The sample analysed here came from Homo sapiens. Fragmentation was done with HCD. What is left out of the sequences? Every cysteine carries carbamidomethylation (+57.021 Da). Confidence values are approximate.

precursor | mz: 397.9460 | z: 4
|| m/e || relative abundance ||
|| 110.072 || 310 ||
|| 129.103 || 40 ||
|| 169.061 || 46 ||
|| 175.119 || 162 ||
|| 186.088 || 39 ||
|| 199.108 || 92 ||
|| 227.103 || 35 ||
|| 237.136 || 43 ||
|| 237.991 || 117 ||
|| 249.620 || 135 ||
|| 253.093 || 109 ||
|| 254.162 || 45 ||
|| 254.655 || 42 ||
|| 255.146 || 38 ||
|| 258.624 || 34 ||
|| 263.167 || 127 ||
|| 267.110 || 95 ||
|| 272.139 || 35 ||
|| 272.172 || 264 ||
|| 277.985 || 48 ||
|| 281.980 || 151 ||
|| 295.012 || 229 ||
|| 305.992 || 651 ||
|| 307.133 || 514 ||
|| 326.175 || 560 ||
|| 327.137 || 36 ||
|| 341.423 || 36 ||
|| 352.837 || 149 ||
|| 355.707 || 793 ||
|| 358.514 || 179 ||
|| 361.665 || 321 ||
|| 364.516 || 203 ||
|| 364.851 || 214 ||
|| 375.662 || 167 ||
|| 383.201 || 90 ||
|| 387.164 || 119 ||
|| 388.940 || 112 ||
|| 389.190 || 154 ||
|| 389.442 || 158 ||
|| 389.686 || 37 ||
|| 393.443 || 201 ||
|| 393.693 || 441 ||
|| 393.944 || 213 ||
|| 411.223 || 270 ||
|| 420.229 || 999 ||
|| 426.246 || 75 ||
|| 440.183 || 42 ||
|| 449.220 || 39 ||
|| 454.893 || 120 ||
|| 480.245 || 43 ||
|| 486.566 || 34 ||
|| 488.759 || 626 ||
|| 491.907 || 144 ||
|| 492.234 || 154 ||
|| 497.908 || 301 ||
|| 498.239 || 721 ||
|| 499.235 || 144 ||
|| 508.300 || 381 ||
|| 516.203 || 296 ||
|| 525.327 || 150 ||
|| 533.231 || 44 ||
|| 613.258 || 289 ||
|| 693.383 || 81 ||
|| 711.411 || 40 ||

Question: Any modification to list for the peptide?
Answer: No, none to report.

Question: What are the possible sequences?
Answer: PERDDHEGQPRPR, 0.99

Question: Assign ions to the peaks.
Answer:
- 110.072: immonium H
- 175.119: y1
- 186.088: internal-GQ
- 199.108: a2
- 227.103: b2
- 249.620: b4(2+)
- 253.093: internal-DH
- 254.162: y2-18
- 254.655: y4-17(2+)
- 255.146: y2-17
- 263.167: y4(2+)
- 267.110: internal-HE
- 272.172: y2
- 307.133: b5(2+)
- 326.175: y8(3+)
- 341.423: y11(4+)
- 355.707: y6(2+)
- 364.516: y9(3+)
- 364.851: y9(3+) iso1
- 375.662: b6(2+)
- 383.201: b3
- 387.164: internal-RDD
- 393.443: prec-18(4+)
- 393.693: prec-17(4+)
- 393.944: prec-17(4+) iso1
- 411.223: y7-18(2+)
- 420.229: y7(2+)
- 440.183: b7(2+)
- 454.893: y11(3+)
- 480.245: y8-17(2+)
- 488.759: y8(2+)
- 497.908: y12(3+)
- 508.300: y4-17
- 516.203: internal-ERDD
- 525.327: y4
- 613.258: b5
- 693.383: y6-17